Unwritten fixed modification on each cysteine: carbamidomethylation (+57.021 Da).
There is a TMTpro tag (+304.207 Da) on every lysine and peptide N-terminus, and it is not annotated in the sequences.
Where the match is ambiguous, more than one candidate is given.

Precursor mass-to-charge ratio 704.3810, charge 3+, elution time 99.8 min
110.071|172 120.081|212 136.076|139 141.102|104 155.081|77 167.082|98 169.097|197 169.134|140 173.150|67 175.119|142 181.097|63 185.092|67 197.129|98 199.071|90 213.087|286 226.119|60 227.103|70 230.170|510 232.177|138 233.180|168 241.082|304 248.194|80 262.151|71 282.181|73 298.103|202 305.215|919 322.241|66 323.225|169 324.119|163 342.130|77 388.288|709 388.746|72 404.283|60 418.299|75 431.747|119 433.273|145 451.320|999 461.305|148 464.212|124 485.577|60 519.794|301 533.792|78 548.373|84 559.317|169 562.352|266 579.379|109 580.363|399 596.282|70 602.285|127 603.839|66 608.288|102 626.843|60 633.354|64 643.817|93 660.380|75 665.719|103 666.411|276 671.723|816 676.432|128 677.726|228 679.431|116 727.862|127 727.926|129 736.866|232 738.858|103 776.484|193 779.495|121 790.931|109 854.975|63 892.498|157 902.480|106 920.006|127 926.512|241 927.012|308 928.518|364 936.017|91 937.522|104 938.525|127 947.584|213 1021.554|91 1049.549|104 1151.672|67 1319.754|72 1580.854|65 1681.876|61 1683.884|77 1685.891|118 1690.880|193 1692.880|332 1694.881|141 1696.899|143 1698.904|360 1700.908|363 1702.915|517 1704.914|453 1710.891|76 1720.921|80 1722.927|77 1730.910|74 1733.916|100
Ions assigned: 451.320 y1 +K, 579.379 y2 +Q, 666.411 y3 +S, 779.495 y4 +L, 947.584 y6 +PA, 1151.672 y8 +GF, 727.926 y10^2+ +FR, 433.273 b1 +Q, 562.352 y2-NH3, 559.317 b3-H3PO4, 431.747 b5-H3PO4^2+, 533.792 b7-H3PO4^2+, 671.723 p-H3PO4^3+, 282.181 int. PAL, 120.081 imm. F, 305.215 tag ion
Peptide: QGS(+79.97)FRGFPALSQK
Confidence: 99%
Precursor mass error: -0.5 ppm; Intensity explained: 27%; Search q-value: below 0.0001

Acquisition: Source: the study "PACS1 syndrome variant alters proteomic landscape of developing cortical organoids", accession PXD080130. Organism: Homo sapiens. Sample conditions: material: cortical organoids. The peptides result from digestion with trypsin. Spectra from Orbitrap Fusion Lumos, fragmentation method HCD.